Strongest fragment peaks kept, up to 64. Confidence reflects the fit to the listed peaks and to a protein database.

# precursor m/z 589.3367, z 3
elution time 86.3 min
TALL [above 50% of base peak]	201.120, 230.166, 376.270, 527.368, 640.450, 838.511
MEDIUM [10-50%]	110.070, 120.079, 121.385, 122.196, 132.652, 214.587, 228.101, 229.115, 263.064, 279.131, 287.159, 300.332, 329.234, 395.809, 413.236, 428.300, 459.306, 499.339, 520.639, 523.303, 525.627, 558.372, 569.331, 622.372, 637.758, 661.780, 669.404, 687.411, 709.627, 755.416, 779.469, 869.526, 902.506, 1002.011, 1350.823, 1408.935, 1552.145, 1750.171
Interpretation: [TMT6plex]-VVVLM[Oxidation]DLEVM[Oxidation]K[TMT6plex]
P(correct): 99%
Other candidates: none found
PTMs: a TMT 6/10/11-plex tag on the N-terminus, oxidation on M5, oxidation on M10 and a TMT 6/10/11-plex tag on K11 | Monoisotopic mass: 1765.0135 Da | Error: -14.3 ppm | Matched intensity: 51% | Cleavages seen: 8 of 10 | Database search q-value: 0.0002 | Neutral mass: 1764.988 Da | Order not fixed by the main ion series: M5-D6, L7-E8
Fragment assignments:
* 230.166 = tag ion
* 329.234 = b(1)
* 376.270 = y(1)
* 428.300 = b(2)
* 459.306 = y(2)-64
* 523.303 = y(2)
* 527.368 = b(3)
* 558.372 = y(3)-64
* 622.372 = y(3)
* 640.450 = b(4)
* 687.411 = y(4)-64
* 838.511 = b(6)-64
* 902.506 = b(6)

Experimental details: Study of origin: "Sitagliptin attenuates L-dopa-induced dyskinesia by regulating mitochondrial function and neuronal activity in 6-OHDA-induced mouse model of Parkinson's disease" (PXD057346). The sample was sourced from Mus musculus. The sample: run type: fraction series; material: striatum; mixed conditions: vehicle + L-dopa and sitagliptin + L-dopa; fraction: fraction 07. Cleaved with trypsin. Which instrument and fragmentation? Orbitrap Exploris 240 and HCD.